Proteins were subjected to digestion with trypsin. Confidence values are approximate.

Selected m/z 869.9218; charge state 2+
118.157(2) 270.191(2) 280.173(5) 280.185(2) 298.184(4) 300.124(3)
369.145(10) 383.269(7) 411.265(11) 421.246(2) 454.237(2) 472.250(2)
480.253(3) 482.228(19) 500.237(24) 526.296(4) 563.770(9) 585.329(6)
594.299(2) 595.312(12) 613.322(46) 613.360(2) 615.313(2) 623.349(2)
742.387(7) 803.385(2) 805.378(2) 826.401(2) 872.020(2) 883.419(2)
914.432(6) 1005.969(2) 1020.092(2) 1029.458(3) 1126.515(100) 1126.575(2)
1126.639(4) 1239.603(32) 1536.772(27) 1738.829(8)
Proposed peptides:
1) SDPSIIPDGDFSSFVR, probability 0.99
Elemental formula: C77H115N19O27 | Bond coverage: 9 of 15 | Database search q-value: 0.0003
Labelled peaks: 300.124 -> b3, 369.145 -> b4-H2O, 482.228 -> b5-H2O, 500.237 -> b5, 563.770 -> y10 2+, 595.312 -> y5, 613.322 -> b6, 742.387 -> y6, 826.401 -> y15 2+, 914.432 -> y8, 1029.458 -> y9, 1126.515 -> y10, 1239.603 -> y11, 1536.772 -> y14, 1738.829 -> precursor